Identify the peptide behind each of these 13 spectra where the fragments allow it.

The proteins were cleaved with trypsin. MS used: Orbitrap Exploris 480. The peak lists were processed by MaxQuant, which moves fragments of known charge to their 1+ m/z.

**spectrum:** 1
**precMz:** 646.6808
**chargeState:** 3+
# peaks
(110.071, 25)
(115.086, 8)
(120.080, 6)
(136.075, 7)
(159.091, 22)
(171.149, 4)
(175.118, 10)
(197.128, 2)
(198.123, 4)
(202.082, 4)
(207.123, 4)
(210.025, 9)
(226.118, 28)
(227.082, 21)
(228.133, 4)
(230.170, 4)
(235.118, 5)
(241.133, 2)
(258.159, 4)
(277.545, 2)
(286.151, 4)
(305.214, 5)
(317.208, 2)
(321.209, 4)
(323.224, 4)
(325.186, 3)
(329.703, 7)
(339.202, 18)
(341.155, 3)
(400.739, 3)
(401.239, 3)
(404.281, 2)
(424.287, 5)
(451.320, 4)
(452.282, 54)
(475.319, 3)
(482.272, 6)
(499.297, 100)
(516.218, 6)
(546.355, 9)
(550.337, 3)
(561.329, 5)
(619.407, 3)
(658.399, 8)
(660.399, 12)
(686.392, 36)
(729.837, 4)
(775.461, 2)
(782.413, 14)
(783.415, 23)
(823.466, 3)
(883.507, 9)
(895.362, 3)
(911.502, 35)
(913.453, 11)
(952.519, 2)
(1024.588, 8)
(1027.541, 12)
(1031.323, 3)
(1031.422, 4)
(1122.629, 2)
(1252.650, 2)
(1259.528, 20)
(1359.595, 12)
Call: [TMTpro]-FPHPQLMPADPVQR as its M+1 isotope
Estimated probability: 0.75
Peaks accounted for: imm H 110.071, imm F 120.080, y1 175.118, int PV 197.128, int PQ-CO 198.123, int PH-CO 207.123, int PQ 226.118, int VQ 228.133, int PH 235.118, y2-NH3 286.151, cleaved tag 305.214, int PVQ 325.186, int PQL 339.202, a1 424.287, b1 452.282, y4-NH3 482.272, y4 499.297, a3 658.399, b3 686.392, y7 782.413, y7 iso1 783.415, a5 883.507, b5 911.502, y8 913.453, b6 1024.588

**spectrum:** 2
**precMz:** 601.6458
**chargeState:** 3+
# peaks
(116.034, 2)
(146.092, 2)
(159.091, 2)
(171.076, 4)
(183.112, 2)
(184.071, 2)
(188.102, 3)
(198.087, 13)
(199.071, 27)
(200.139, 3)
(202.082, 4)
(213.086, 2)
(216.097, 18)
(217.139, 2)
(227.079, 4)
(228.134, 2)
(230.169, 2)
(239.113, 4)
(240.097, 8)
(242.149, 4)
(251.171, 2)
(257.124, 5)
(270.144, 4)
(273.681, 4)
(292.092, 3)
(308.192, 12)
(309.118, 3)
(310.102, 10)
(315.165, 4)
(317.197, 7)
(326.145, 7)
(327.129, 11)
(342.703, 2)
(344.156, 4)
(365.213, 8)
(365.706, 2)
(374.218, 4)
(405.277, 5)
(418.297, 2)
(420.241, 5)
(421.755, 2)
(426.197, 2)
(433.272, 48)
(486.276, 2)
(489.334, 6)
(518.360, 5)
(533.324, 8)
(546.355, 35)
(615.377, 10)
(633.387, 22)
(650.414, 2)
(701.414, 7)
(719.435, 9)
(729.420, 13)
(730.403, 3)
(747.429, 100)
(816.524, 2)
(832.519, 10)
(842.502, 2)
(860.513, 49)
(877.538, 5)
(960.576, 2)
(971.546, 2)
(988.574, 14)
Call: no confident match

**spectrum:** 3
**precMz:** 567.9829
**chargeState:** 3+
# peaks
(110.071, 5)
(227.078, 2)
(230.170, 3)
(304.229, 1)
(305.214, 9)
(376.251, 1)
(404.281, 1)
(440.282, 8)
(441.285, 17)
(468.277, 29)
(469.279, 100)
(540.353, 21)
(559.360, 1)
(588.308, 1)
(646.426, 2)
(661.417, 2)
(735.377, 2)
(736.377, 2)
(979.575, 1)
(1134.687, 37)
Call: [TMTpro]-VIGSPAHFTSQPR as its M+1 isotope
Estimated probability: 0.35
Peaks accounted for: imm H 110.071, cleaved tag 305.214, b1 404.281, y5 588.308, b4 661.417, y6 735.377, y6 iso1 736.377

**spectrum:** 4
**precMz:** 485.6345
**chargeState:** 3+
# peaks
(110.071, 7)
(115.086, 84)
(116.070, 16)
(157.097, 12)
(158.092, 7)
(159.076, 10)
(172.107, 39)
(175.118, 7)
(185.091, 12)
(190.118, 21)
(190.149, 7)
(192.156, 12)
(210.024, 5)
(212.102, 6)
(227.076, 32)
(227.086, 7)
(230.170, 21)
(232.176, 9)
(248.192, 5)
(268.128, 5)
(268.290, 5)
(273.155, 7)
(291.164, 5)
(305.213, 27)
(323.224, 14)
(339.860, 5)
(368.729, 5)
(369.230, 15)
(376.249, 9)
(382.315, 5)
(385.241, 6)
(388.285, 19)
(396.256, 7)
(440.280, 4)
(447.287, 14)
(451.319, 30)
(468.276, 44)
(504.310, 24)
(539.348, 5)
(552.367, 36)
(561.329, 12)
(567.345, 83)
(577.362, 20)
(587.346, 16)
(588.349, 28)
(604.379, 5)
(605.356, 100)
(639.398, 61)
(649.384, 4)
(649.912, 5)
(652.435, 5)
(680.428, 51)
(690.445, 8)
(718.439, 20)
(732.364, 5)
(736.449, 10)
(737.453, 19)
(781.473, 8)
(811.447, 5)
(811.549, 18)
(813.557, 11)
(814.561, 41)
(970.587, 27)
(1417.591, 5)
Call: [TMTpro]-AAGTIPSTK[TMTpro] as its M+1 isotope
Estimated probability: 0.99
Order not fixed by the main ion series: none
Peaks accounted for: cleaved tag 305.213, y4^2+ 368.729, y4^2+ iso1 369.230, b1 376.249, b2 447.287, y1 451.319, b3 504.310, y2 552.367, a4 577.362, b4-H2O 587.346, b4-H2O iso1 588.349, b4 605.356, y3 639.398, a5 690.445, b5 718.439, y4 736.449, y4 iso1 737.453

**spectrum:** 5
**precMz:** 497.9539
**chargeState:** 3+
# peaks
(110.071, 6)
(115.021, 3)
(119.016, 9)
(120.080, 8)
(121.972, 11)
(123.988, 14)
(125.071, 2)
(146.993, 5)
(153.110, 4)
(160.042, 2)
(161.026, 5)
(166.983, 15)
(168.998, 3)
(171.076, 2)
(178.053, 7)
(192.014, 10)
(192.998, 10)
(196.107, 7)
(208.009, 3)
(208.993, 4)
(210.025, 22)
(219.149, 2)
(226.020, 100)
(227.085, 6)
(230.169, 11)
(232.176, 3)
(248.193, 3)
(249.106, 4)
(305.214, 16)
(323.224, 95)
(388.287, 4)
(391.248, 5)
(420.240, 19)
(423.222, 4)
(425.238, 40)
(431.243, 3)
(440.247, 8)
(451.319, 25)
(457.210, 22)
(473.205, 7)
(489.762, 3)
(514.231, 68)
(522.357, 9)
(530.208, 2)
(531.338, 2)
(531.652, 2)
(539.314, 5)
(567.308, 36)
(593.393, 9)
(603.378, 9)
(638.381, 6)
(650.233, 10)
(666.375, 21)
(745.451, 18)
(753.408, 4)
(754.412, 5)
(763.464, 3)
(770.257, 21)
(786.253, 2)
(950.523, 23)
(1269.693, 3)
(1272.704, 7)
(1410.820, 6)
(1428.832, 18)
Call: [TMTpro]-DFVTMAAK[TMTpro] as its M+1 isotope
Estimated probability: 0.90
Order not fixed by the main ion series: T4-M5
Peaks accounted for: imm F 120.080, cleaved tag 305.214, b1 420.240, y1 451.319, y2 522.357, a2 539.314, b2 567.308, y3 593.393, a3 638.381, b3 666.375

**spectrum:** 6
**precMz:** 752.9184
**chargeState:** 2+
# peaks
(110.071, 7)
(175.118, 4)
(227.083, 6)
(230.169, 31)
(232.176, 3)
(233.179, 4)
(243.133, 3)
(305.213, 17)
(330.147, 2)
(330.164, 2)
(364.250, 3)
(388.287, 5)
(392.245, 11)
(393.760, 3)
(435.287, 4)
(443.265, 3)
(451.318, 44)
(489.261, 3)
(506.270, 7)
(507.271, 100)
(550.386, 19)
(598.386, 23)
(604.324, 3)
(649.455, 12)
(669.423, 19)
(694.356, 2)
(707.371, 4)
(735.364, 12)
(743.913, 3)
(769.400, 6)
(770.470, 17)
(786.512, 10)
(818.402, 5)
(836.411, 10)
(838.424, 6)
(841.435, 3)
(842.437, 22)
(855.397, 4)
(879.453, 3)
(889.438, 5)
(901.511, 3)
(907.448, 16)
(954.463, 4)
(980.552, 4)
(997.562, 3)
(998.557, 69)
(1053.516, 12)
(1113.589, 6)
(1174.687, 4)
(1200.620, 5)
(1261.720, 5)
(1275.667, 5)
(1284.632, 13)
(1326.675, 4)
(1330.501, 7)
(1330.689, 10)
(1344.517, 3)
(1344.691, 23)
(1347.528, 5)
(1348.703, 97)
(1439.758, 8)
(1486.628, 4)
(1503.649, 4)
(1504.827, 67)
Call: [TMTpro]-SDPMTAFK[TMTpro]
Estimated probability: 0.99
Order not fixed by the main ion series: none
Peaks accounted for: cleaved tag 305.213, int PMT 330.147, a1 364.250, b1 392.245, y1 451.318, b2-H2O 489.261, b2 507.271, y2 598.386, b3 604.324, y3 669.423, a4 707.371, b4 735.364, prec-H2O^2+ 743.913, y4 770.470, b5-H2O 818.402, b5 836.411, a6 879.453, b6-H2O 889.438, y5 901.511, b6 907.448, y6-H2O 980.552, y6 998.557, y7 1113.589, prec 1504.827

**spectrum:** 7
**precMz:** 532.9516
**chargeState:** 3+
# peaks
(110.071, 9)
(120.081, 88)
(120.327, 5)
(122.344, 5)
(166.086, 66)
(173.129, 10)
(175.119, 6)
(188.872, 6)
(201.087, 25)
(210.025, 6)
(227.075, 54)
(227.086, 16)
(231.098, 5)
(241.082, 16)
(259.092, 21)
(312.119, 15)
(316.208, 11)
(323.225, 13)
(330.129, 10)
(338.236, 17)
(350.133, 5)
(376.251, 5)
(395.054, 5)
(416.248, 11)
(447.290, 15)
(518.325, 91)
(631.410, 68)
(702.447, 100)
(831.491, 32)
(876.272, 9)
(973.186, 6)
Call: [TMTpro]-AAAIAEEEAASIF
Estimated probability: 0.99
Order not fixed by the main ion series: E7-I12
Peaks accounted for: imm F 120.081, y1 166.086, int AE 201.087, int EE-CO 231.098, int EE-H2O 241.082, int EE 259.092, int AEE-H2O 312.119, int AEE 330.129, b1 376.251, b2 447.290, b3 518.325, b4 631.410, b5 702.447, b6 831.491

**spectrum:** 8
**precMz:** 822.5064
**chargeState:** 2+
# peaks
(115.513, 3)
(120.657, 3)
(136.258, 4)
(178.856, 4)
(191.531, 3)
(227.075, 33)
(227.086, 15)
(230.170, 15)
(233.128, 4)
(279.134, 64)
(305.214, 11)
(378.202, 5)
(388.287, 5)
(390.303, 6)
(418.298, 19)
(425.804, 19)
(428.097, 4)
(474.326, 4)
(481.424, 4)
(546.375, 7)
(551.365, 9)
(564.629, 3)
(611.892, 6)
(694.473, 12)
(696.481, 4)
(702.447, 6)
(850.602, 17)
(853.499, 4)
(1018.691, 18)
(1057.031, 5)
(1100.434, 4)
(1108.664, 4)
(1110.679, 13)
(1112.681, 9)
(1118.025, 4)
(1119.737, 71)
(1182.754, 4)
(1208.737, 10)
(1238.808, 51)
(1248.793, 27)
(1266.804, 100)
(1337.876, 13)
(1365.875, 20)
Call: [TMTpro]-IK[TMTpro]PATFVPY
Estimated probability: 0.99
Order not fixed by the main ion series: P3-A4, P8-Y9
Peaks accounted for: y2 279.134, cleaved tag 305.214, y3 378.202, a1 390.303, b1 418.298, b5-H2O^2+ 551.365, int K[TMTpro]PAT 702.447, b2 850.602, b4 1018.691, b5 1119.737, a6 1238.808, b6-H2O 1248.793, b6 1266.804, a7 1337.876, b7 1365.875

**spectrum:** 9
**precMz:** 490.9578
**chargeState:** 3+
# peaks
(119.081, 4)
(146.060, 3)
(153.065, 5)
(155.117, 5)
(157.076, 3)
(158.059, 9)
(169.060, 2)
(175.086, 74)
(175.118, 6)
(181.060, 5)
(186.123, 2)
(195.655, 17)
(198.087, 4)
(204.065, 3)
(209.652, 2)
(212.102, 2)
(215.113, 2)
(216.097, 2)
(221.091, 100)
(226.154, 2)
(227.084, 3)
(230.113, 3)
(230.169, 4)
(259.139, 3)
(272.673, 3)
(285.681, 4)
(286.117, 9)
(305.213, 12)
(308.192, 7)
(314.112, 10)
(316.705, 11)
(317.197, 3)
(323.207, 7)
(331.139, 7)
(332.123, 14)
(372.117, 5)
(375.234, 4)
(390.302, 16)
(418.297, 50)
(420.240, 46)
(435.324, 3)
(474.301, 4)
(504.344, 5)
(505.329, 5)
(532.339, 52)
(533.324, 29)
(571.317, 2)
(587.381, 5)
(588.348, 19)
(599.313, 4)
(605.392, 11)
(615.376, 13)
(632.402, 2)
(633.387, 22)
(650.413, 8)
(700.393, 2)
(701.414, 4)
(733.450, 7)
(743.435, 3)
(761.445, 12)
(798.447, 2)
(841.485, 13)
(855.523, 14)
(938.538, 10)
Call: [TMTpro]-DIPAT[Dehydrated]VNVVTR
Estimated probability: 0.90
Order not fixed by the main ion series: T5-V6, V9-T10
Peaks accounted for: y1 175.118, y2-NH3 259.139, cleaved tag 305.213, y3 375.234, b1 420.240, y4 474.301, a2 505.329, b2 533.324, y5-NH3 571.317, y5 588.348, b4 701.414, y8 841.485, y9 938.538

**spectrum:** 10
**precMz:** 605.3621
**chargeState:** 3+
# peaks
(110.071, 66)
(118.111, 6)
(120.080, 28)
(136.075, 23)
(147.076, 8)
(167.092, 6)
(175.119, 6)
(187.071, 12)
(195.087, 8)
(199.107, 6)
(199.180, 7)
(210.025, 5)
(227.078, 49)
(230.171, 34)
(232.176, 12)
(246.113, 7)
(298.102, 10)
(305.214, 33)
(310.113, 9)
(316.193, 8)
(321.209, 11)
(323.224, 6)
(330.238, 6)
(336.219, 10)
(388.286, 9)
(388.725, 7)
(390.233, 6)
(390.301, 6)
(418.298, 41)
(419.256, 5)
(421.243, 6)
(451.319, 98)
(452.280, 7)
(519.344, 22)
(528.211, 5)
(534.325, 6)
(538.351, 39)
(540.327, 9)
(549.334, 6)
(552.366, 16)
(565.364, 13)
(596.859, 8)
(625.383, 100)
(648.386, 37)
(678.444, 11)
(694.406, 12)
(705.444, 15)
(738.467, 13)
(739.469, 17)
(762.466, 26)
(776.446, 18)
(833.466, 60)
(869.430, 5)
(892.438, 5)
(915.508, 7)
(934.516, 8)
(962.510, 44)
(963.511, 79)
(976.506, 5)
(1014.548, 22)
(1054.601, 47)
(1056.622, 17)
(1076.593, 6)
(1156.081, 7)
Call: [TMTpro]-LTEQGEIISSK[TMTpro] as its M+1 isotope
Estimated probability: 0.90
Order not fixed by the main ion series: none
Peaks accounted for: cleaved tag 305.214, a1 390.301, b1 418.298, y1 451.319, b2 519.344, y2 538.351, y3 625.383, b3 648.386, y4 738.467, y4 iso1 739.469, b4 776.446, b5 833.466, a6 934.516, b6 962.510, b6 iso1 963.511

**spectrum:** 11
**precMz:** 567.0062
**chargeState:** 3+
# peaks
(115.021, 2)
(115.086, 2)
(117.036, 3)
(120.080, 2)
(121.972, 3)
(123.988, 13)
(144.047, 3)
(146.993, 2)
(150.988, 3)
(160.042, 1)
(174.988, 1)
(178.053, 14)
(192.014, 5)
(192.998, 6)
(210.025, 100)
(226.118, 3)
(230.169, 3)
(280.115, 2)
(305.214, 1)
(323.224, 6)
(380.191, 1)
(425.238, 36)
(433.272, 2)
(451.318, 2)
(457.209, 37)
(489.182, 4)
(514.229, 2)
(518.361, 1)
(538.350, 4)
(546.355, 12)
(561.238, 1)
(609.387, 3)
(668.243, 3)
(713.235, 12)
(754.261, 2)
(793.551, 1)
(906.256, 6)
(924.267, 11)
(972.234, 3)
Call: [TMTpro]-AGLPQATFASK[TMTpro]
Estimated probability: 0.65
Peaks accounted for: imm F 120.080, cleaved tag 305.214, b2 433.272, y1 451.318, a3 518.361, y2 538.350, b3 546.355, y3 609.387

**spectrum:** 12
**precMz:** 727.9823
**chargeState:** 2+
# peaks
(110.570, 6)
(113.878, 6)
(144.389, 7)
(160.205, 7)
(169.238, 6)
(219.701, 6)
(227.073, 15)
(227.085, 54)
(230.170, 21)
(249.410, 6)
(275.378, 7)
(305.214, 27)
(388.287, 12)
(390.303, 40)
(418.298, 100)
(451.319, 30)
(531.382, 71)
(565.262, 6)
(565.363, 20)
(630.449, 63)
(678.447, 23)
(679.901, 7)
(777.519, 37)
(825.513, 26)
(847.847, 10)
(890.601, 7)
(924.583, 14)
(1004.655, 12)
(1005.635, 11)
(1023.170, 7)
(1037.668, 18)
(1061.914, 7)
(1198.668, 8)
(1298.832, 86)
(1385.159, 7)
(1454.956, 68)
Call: [TMTpro]-IIVFLNK[TMTpro]
Estimated probability: 0.99
Order not fixed by the main ion series: none
Peaks accounted for: cleaved tag 305.214, a1 390.303, b1 418.298, y1 451.319, b2 531.382, y2 565.363, b3 630.449, y3 678.447, b4 777.519, y4 825.513, b5 890.601, y5 924.583, y6 1037.668, prec 1454.956

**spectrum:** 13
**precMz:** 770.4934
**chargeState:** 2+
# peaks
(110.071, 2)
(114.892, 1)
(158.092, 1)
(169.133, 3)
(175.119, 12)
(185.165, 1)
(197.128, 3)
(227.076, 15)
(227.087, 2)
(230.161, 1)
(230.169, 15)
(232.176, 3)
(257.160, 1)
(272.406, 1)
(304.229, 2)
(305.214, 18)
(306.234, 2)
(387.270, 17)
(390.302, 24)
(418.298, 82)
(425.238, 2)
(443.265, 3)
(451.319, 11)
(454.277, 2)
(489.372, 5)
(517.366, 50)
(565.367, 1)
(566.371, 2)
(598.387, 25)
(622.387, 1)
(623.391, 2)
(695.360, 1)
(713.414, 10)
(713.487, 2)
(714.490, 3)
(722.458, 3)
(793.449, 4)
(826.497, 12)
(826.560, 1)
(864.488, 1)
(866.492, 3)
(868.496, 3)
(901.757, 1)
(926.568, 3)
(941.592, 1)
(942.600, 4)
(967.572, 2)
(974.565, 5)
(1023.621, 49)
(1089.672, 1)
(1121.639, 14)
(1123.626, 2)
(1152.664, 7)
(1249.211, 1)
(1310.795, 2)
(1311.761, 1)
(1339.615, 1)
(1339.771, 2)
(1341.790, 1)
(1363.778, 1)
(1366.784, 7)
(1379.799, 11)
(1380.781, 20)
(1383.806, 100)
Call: [TMTpro]-LVPVLDFK[TMTpro] as its M+1 isotope
Estimated probability: 0.99
Order not fixed by the main ion series: P3-V4
Peaks accounted for: cleaved tag 305.214, a1 390.302, b1 418.298, int PVLD 425.238, y1 451.319, y5-H2O^2+ 454.277, a2 489.372, b2 517.366, y2 598.387, y3 713.414, b4 713.487, b4 iso1 714.490, y4 826.497, b6 941.592, b6 iso1 942.600